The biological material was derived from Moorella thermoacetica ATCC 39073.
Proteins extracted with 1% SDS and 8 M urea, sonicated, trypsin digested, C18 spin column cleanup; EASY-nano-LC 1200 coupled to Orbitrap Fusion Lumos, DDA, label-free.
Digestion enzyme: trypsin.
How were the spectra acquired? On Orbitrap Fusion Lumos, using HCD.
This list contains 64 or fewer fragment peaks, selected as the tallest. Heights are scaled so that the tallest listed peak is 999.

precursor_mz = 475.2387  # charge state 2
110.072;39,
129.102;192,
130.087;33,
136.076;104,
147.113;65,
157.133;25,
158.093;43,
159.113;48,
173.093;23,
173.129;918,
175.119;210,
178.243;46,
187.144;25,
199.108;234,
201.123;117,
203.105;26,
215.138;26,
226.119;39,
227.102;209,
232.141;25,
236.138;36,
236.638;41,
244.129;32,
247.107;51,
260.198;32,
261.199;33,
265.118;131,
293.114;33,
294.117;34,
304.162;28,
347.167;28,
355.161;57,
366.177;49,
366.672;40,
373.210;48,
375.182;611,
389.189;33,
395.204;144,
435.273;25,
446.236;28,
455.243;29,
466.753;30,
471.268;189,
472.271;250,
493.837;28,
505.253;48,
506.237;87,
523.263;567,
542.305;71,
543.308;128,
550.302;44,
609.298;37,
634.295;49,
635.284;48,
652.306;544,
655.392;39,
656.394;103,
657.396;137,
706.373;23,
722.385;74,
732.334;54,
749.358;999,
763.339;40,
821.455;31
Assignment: SLPEQGYR
Est. probability: 0.99
Formula: C41H64N12O14; Theoretical neutral mass: 948.4665 Da; Backbone bonds with an ion: 5 of 7; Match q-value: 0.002; Measured neutral mass: 948.463 Da; Residues whose order the peaks leave open: S1-L2, G6-Y7
Peak assignments: 136.076 (Imm-Y) | 158.093 (y(1)-NH3) | 173.129 (a(2)) | 175.119 (y(1)) | 199.108 (int PE-CO) | 201.123 (b(2)) | 227.102 (int PE) | 355.161 (int PEQ) | 366.177 (y(6)-H2O++) | 366.672 (y(6)-NH3++) | 375.182 (y(6)++) | 395.204 (y(3)) | 505.253 (y(4)-H2O) | 506.237 (y(4)-NH3) | 523.263 (y(4)) | 634.295 (y(5)-H2O) | 635.284 (y(5)-NH3) | 652.306 (y(5)) | 732.334 (y(6)-NH3) | 749.358 (y(6))